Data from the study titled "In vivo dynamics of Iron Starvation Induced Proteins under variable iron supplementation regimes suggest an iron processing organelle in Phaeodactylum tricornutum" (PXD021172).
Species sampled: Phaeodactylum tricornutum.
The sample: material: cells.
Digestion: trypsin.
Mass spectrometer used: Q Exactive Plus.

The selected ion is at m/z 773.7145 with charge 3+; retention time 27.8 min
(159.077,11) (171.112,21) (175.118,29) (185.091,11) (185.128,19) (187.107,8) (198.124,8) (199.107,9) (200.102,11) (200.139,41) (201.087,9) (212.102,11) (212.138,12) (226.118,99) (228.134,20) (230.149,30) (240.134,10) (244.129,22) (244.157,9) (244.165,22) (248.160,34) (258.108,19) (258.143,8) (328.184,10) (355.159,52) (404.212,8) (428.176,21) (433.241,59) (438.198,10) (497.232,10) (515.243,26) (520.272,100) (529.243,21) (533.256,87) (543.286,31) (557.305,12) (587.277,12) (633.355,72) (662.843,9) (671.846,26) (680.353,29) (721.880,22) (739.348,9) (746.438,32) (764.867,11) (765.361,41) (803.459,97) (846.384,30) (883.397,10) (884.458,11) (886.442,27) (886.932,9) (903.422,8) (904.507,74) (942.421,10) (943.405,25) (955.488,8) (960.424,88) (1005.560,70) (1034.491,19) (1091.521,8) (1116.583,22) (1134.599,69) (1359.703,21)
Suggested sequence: SSTKEPSENPQETTGLLSGQTK, probability 0.99
Formula: C95H159N27O40
Calculated mass: 2318.1238 Da
Bond coverage: 14 of 21
Source protein: Uncharacterized protein (PHATRDRAFT_44987, B7FV68)
Protein positions: 14-35
Protein's organism: Phaeodactylum tricornutum
What each peak is: y5+ 520.272, PQ internal 226.118, y8+ 803.459, b9+ 960.424, b5+ 533.256, y9+ 904.507, y6+ 633.355, y10+ 1005.560, y11+ 1134.599, y4+ 433.241, PQE internal 355.159, y2+ 248.160, y7+ 746.438, b8+ 846.384, y2-H2O+ 230.149, y13++ 680.353, y13-NH3++ 671.846, b5-H2O+ 515.243, b9-NH3+ 943.405, y11-H2O+ 1116.583, PSEN internal 428.176, y13+ 1359.703, GL internal 171.112, b10++ 529.243, b3-H2O+ 258.108, NP internal 212.102, PS internal 185.091, TG internal 159.077, b9-H2O+ 942.421, KE-H2O internal 240.134, PQ-CO internal 198.124, b4+ 404.212, KE internal 258.143